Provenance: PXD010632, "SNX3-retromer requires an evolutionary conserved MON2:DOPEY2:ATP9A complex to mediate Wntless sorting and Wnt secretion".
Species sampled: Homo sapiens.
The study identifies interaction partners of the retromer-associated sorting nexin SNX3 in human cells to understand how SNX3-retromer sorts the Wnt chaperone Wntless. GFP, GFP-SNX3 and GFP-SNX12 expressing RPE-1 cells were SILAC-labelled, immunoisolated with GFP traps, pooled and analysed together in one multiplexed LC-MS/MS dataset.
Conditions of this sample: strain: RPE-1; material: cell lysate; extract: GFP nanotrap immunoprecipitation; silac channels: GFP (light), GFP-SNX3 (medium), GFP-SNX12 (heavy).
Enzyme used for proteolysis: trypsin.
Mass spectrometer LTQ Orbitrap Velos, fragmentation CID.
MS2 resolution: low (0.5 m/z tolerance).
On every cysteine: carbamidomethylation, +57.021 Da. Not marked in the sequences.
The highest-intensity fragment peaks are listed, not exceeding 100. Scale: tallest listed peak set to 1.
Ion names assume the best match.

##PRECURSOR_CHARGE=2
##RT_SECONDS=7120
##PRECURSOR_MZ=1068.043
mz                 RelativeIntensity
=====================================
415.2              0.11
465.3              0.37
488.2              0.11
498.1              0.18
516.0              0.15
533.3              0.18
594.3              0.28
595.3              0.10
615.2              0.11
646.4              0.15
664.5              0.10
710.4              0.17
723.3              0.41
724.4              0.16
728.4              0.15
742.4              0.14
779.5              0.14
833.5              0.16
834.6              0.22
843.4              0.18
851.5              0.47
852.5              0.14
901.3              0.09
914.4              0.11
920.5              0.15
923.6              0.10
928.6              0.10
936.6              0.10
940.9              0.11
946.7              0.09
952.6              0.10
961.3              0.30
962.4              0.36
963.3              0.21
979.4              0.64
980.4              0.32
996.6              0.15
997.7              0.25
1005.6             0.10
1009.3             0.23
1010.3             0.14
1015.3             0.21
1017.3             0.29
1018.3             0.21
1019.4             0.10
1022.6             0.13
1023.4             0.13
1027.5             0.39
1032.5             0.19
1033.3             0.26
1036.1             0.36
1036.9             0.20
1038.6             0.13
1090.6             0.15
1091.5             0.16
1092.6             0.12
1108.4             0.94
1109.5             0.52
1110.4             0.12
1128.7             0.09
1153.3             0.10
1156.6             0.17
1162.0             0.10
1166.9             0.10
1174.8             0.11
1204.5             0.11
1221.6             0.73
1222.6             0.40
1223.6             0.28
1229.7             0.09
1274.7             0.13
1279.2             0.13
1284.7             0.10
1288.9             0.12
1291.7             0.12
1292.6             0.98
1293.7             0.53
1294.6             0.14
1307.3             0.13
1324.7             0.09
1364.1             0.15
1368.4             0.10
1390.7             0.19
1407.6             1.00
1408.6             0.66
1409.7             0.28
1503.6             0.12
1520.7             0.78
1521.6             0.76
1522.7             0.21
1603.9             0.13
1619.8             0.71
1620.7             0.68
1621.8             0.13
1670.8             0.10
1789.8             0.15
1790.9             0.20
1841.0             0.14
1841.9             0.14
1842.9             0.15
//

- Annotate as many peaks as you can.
    465.3 y4
  594.3 y5
  723.3 y6
  851.5 y7
  979.4 y8
  1108.4 y9
  1221.6 y10
  1292.6 y11
  1407.6 y12
  1520.7 y13
  1619.8 y14
  1789.8 y16
  615.2 b6
  728.4 b7
  843.4 b8
  914.4 b9
  1027.5 b10
  1156.6 b11
  1284.7 b12
  1670.8 b15
  1841.0 b17
  962.4 y8-NH3
  1091.5 y9-NH3
  1204.5 y10-NH3
  1503.6 y13-NH3
  498.1 b5-H2O
  710.4 b7-H2O
  488.2 a5
  595.3 y5 iso1
  724.4 y6 iso1
  852.5 y7 iso1
  963.3 y8-NH3 iso1
  980.4 y8 iso1
  1092.6 y9-NH3 iso1
  1109.5 y9 iso1
  1222.6 y10 iso1
  1293.7 y11 iso1
  1408.6 y12 iso1
  1521.6 y13 iso1
  1620.7 y14 iso1
  1790.9 y16 iso1
  1841.9 b17 iso1

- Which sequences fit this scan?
  TPM(ox)GIVLDALEQQEEGINR(+6) (0.99)

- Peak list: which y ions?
  y4, y5, y6, y7, y8, y9, y10, y11, y12, y13, y14 and y16.

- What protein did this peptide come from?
  PRA1 family protein 3 (ARL6IP5, O75915), residues 160 to 178.

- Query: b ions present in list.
  b6, b7, b8, b9, b10, b11, b12, b15 and b17.